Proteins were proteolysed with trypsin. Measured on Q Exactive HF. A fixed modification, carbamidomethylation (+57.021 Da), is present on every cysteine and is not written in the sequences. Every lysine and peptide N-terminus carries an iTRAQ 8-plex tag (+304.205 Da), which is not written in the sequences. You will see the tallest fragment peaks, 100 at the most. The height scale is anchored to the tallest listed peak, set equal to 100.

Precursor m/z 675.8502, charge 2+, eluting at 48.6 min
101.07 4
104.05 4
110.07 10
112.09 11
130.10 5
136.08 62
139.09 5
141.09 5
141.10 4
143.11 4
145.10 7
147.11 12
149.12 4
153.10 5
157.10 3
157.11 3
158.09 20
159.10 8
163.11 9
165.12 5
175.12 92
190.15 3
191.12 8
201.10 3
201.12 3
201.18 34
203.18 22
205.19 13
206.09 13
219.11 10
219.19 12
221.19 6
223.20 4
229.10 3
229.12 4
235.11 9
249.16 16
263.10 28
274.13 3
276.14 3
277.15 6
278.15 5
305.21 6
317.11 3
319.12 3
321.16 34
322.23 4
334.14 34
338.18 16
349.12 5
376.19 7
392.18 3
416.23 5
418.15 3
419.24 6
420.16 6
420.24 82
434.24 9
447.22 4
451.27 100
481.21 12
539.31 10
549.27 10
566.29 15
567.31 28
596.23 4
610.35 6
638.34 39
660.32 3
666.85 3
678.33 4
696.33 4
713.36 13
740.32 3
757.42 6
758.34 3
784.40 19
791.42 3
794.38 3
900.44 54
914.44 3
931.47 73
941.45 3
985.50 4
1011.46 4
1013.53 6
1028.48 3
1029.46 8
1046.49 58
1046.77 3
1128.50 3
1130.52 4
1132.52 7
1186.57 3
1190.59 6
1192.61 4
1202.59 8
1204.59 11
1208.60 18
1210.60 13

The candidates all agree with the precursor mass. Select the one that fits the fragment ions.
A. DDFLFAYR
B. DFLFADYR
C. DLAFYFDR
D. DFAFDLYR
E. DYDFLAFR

Option D, DFAFDLYR.

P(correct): 99%
Interpreted peaks:
112.09: immonium R-17
136.08: immonium Y
157.11: y1-18
158.09: y1-17
175.12: y1
191.12: internal-FA-28
201.12: internal-DL-28
219.11: internal-FA
229.12: internal-DL
235.11: internal-FD-28
249.16: internal-LY-28
263.10: internal-FD
277.15: internal-LY
321.16: y2-17
334.14: internal-AFD
338.18: y2
376.19: internal-FDL
392.18: internal-DLY
420.24: b1
434.24: y3-17
447.22: internal-AFDL
451.27: y3
481.21: internal-FAFD
539.31: a2
549.27: y4-17
566.29: y4
567.31: b2
610.35: a3
638.34: b3
666.85: precursor-18(2+)
696.33: y5-17
713.36: y5
784.40: y6
900.44: b5
914.44: y7-17
931.47: y7
1013.53: b6